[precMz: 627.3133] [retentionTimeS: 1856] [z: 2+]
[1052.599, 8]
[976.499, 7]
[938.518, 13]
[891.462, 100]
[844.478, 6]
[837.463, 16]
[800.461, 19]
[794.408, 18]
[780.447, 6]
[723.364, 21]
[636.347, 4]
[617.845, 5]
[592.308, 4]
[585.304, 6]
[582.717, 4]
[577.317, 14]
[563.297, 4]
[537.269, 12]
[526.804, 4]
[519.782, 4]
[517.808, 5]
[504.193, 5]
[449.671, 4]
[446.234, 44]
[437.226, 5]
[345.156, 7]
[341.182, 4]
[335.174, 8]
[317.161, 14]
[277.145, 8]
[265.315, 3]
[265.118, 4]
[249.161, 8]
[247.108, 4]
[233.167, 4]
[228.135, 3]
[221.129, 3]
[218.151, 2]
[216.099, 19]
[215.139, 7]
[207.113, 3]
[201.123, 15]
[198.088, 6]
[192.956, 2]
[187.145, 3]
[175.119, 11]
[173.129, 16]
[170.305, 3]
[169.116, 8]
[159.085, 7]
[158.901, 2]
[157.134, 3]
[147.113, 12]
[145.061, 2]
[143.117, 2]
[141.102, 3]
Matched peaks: y1 +K at 147.113, y2 +A at 218.151, y5 +STM at 537.269, y6 +V at 636.347, y7 +S at 723.364, y8 +A at 794.408, y9 +P at 891.462, y9^2 at 446.234, b3 +AGS at 216.099, y2-17 at 201.123, y9-18^2 at 437.226, b3-18 at 198.088, b4-18 at 345.156, internal GS at 145.061
Match: AGSFPASVSTMAK (high, 99%)
Molecular formula: C54H88N14O18S | Precursor mass error: -0.1 ppm | Cleavages seen: 8 of 12 | Residues the ladder does not order: A1-S3, S9-M11

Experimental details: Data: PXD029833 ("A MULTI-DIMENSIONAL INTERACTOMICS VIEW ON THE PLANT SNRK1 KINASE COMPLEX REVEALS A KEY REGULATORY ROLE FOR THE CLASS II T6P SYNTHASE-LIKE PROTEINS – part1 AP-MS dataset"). The origin of the sample is Arabidopsis thaliana. GSrhino tag affinity purification on IgG magnetic beads from total protein extracts (some with DSP cross-linking or digitonin, or TAP), on-bead or in-solution Trypsin/Lys-C digestion, label-free LC-MS/MS on LTQ Orbitrap Velos or Q Exactive. Enzymatic digestion was performed using trypsin.